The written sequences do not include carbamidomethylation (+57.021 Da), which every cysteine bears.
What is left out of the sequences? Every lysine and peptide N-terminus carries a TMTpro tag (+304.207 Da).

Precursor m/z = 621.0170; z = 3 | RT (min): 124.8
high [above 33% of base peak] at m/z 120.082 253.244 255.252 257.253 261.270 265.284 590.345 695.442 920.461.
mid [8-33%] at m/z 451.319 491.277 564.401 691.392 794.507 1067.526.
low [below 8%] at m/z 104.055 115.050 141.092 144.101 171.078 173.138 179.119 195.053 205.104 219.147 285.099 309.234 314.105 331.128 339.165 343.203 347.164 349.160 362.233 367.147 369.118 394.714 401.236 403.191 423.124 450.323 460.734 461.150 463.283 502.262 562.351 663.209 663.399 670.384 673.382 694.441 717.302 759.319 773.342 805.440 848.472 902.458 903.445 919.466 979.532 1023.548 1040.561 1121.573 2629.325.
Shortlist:
1. GEVTNDFVMLK	confident, 99%
Calculated mass: 1860.0312 Da
Matched intensity: 44%
Neutral mass: 1860.029 Da
Order not fixed by the main ion series: none
What each peak is: y1 (451.319), y2 (564.401), y3 (695.442), y4 (794.507), b1 (362.233), b2 (491.277), b3 (590.345), b4 (691.392), b5 (805.440), b6 (920.461), b7 (1067.526), b4-H2O (673.382), b6-H2O (902.458), a2 (463.283), a3 (562.351), a4 (663.399), Imm-F (120.082)

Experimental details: The origin of the sample is Cricetulus griseus. Recorded for this sample: run type: fraction series; strain: CHO-K1 GS; material: cells; extract: tryptic peptides, high pH reversed-phase fraction; fraction: fraction 3. Proteins were digested with trypsin. Measured on timsTOF Pro.